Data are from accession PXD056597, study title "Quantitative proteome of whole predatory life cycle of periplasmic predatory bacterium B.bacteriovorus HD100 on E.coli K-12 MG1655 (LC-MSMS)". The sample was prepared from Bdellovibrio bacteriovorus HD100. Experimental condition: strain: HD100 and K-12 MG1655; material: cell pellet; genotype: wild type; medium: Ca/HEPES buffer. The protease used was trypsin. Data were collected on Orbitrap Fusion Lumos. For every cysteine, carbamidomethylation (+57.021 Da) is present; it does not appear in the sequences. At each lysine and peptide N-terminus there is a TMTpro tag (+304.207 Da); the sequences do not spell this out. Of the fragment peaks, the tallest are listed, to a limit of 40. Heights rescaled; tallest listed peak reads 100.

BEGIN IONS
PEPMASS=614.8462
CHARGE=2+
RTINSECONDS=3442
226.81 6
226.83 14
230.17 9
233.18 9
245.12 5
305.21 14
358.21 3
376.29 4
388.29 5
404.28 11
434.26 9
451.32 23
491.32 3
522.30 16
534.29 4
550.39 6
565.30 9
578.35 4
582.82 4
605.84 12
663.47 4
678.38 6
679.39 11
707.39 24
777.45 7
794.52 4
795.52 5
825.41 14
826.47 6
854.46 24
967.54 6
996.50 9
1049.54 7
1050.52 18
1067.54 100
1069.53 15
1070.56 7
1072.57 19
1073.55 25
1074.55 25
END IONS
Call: VSSEFLSR (secure)
PTMs: only the fixed ones | Monoisotopic mass: 1227.6784 Da | Bonds covered: 6 of 7 | Protein match: Uncharacterized protein (Bd3094, Q6MIQ7) | Position in protein: 221-228 | Residues the ladder does not order: S7-R8
Explained peaks: 245.12 is y2-NH3; 305.21 is cleaved tag; 358.21 is y3-NH3; 376.29 is a1; 404.28 is b1; 491.32 is b2; 522.30 is y4; 578.35 is b3; 605.84 is prec-H2O++; 707.39 is b4; 825.41 is y7; 854.46 is b5; 967.54 is b6